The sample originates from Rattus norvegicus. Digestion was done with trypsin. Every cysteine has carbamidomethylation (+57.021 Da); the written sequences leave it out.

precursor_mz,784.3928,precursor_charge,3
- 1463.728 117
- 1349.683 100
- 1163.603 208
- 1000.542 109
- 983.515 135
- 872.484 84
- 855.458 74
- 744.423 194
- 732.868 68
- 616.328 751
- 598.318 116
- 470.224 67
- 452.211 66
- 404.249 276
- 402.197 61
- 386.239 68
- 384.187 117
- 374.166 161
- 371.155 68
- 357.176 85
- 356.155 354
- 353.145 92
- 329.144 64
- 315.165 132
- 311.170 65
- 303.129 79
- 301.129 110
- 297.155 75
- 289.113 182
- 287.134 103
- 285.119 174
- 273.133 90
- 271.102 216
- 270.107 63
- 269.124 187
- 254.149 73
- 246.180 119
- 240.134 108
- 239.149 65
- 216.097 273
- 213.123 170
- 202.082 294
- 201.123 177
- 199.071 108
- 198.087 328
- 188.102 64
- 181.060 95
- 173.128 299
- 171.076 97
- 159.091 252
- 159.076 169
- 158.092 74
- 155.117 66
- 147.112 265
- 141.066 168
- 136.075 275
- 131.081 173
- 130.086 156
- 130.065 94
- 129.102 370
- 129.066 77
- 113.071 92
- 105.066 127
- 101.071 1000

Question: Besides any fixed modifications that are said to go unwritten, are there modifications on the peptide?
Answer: Modifications to report: none.

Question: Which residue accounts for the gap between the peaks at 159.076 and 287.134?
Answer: The gap equals 128.058 and corresponds to glutamine (Q), which has a residue mass of 128.059.

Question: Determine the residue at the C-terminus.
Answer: Lysine, i.e. K.

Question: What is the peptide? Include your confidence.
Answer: ASQSISNSLNWYQQKPDGTVK (confidence 0.99)

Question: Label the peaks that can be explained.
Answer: 147.112: y1, 246.180: y2, 404.249: y4, 616.328: y6, 744.423: y7, 872.484: y8, 1000.542: y9, 1163.603: y10, 1349.683: y11, 1463.728: y12, 159.076: b2, 287.134: b3, 374.166: b4, 129.102: y1-H2O, 130.086: y1-NH3, 386.239: y4-H2O, 598.318: y6-H2O, 855.458: y8-NH3, 983.515: y9-NH3, 141.066: b2-H2O, 269.124: b3-H2O, 270.107: b3-NH3, 356.155: b4-H2O, 470.224: b5-NH3, 131.081: a2, 173.128: int(SI-CO), 188.102: int(SQ-CO), 198.087: int(SQ-H2O), 201.123: int(SI), 202.082: int(SN), 216.097: int(SQ), 271.102: int(SNS-H2O), 273.133: int(NW-CO), 285.119: int(SQS-H2O), 289.113: int(SNS), 297.155: int(ISN-H2O), 301.129: int(NW), 303.129: int(SQS), 315.165: int(ISN), 371.155: int(PDGT), 402.197: int(SISN), 101.071: imm(Q), 136.075: imm(Y), 159.091: imm(W)